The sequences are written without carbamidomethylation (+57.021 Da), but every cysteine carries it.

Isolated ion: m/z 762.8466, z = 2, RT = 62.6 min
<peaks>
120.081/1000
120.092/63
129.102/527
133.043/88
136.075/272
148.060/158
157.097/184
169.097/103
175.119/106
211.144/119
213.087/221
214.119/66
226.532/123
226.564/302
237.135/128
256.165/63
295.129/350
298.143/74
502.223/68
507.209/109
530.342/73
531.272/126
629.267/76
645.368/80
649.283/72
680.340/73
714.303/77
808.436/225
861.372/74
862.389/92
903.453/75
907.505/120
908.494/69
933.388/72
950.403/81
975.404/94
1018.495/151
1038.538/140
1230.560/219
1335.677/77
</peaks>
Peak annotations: 120.08 (imm F), 129.10 (a2), 148.06 (y1), 157.10 (b2), 213.09 (internal DP), 214.12 (internal VN), 256.17 (b3), 295.13 (y2), 507.21 (y4), 645.37 (b6), 903.45 (b8), 1018.50 (b9), 1230.56 (b11)
Proposed peptide: GVVNFKEEDPDFE, very strong, 99%
Formula: C68H97N15O25 | Monoisotopic mass: 1523.6780 Da | Precursor error: +0.4 ppm | Backbone bonds with an ion: 7 of 12 | Species: Fervidobacterium pennivorans | Peptide ends: one end was not made by the enzyme | Residues whose order the peaks leave open: G1-V2, N4-K6, P10-D11

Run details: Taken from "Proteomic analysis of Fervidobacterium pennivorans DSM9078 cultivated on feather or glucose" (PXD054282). The sample analysed here came from Fervidobacterium pennivorans DSM 9078. Proteins were extracted by bead-beating, briefly run into SDS-PAGE as a single band, alkylated and digested with trypsin. Peptides were analysed on an Orbitrap Exploris 480 in data-dependent mode and quantified by spectral counting. Experimental condition: strain: DSM 9078; genome: CP003260. Cleaved with trypsin. Data acquired on Orbitrap Exploris 480.